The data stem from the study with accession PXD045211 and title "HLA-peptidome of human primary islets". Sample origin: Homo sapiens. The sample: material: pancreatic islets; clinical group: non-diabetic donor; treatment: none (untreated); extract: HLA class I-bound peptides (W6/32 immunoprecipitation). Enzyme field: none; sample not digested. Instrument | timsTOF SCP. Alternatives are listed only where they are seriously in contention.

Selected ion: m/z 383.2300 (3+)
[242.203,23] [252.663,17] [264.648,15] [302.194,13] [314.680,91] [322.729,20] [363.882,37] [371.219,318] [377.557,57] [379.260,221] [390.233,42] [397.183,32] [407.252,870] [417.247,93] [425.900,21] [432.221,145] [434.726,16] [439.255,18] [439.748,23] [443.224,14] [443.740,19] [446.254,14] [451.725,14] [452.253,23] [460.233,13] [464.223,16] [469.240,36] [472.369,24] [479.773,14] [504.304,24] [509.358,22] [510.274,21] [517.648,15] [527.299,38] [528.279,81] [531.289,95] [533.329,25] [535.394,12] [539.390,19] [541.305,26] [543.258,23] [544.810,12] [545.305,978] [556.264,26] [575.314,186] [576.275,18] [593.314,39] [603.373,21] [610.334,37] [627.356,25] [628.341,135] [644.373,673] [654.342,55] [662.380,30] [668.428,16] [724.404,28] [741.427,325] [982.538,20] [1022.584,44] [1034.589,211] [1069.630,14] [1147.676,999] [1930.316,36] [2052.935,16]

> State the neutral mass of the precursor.
That works out to 1146.668 Da: (m/z − 1.00728) × 3.

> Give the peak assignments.
y3 at 417.25 | y4 at 545.31 | y5 at 644.37 | y6 at 741.43 | y6^2 at 371.22 | y7^2 at 439.75 | b3 at 407.25 | b4 at 504.30 | b5 at 603.37 | b5^2 at 302.19 | y4-H2O at 527.30 | y4-NH3 at 528.28 | y6-NH3 at 724.40 | a3 at 379.26 | precursor-NH3^3 at 377.56 | precursor at 1147.68 | PVQER internal at 610.33

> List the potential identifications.
* RIHPVQERI - strong, 90%
* RLHPVQERI - very weak, 10%

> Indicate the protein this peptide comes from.
Aldehyde oxidase (AOX1, Q06278), residues 98 to 106; it is shared, with other genes numbering 1.